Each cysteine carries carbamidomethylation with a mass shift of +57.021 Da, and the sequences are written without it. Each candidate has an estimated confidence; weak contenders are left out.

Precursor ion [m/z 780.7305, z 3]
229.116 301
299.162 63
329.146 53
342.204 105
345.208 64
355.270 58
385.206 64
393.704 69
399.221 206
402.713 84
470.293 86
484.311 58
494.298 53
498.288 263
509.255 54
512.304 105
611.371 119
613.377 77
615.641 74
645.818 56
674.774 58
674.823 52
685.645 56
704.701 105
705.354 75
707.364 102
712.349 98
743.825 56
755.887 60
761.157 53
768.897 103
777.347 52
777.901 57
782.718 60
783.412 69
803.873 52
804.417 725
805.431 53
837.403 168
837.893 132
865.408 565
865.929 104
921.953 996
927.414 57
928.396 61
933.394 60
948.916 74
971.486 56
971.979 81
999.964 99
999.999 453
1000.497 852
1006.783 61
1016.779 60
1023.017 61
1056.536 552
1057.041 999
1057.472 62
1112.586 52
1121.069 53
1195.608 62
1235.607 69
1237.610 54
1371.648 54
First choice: VELGVIGDSVHMEGLPGSSTSIR (confidence 99%)
Elemental formula: C99H166N28O35S; Calculated mass: 2339.1791 Da; Cleavages seen: 12 of 22; Protein: Synemin (SYNM, O15061); Organism: Homo sapiens; Measured neutral mass: 2339.170 Da
Ion assignments:
- 229.116: b2
- 329.146: int. PGSS
- 342.204: b3
- 385.206: int. VIGD
- 393.704: y8-H2O²⁺
- 399.221: b4
- 402.713: y8²⁺
- 470.293: a5
- 498.288: b5
- 611.371: b6
- 674.823: b13-H2O²⁺
- 707.364: y7
- 712.349: b14²⁺
- 768.897: b15²⁺
- 783.412: b8
- 804.417: y8
- 865.408: y17²⁺
- 921.953: y18²⁺
- 971.486: y19²⁺
- 999.999: y20²⁺
- 1000.497: y20²⁺+i
- 1056.536: y21²⁺
- 1057.041: y21²⁺+i
- 1121.069: y22²⁺
- 1237.610: b12
- 1371.648: y13

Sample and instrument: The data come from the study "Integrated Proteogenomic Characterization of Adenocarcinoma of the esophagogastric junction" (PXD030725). organism=Homo sapiens. The sample: material: esophagogastric junction tissue. Proteins were proteolysed with trypsin. The spectra were recorded on autoflex.